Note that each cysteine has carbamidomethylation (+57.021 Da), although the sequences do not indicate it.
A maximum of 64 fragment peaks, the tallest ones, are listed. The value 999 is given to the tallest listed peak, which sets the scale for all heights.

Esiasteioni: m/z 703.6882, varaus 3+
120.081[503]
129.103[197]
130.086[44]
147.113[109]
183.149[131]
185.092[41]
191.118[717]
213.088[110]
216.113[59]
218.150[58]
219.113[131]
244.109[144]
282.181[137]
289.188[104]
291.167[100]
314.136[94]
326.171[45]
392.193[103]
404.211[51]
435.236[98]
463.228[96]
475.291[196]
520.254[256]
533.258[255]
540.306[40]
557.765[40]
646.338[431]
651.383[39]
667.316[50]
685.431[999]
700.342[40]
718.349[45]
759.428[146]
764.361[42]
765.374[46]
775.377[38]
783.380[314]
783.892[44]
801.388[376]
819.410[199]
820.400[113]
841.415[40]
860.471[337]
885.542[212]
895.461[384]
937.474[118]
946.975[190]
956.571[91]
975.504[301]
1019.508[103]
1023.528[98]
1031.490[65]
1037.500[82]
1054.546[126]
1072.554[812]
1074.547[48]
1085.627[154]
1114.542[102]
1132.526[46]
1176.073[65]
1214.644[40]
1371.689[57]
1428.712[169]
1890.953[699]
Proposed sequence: AFPIN[Deamidated]HGPTTPDTLLEDAAK
Probability correct: 90%
Theoretical neutral mass: 2108.0426 Da
Share of listed intensity explained: 59%
Taxon: Trichoplusia ni
Observed mass: 2108.043 Da
Order taken from the database: P3-N5, P8-T10
Ion assignments: y1 +K (147.113); y2 +A (218.150); y3 +A (289.188); y4 +D (404.211); y5 +E (533.258); y6 +L (646.338); y7 +L (759.428); y8 +T (860.471); y9 +D (975.504); y10 +P (1072.554); y13 +PTT (1371.689); y14 +G (1428.712); y15++ +H (783.380); y18 +PIN[Deamidated] (1890.953); y19++ +F (1019.508); b2 +AF (219.113); b10 (1037.500); y1-H2O (129.103); y1-NH3 (130.086); y10-H2O (1054.546); y18-NH3++ (937.474); b13-NH3++ (667.316); a2 (191.118); internal PD-CO (185.092); internal PD (213.088); internal TPD (314.136); internal PIN[Deamidated] (326.171); internal PIN[Deamidated]H (463.228); internal PIN[Deamidated]HG (520.254); internal PDTLL (540.306); F immonium (120.081)

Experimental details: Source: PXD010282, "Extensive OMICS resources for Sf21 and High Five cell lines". Species listed for the study: Spodoptera frugiperda and Trichoplusia ni. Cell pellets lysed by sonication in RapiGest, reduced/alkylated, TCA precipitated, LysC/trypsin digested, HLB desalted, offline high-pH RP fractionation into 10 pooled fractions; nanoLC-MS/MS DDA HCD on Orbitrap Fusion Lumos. Sample conditions: strain: High Five; material: cells; extract: tryptic peptides, high pH reversed-phase prefractionated; method: MaxQuant Andromeda peak list, HCD FTMS. Digestion protease: trypsin. The software merged each recognised isotope cluster into one peak at charge 1.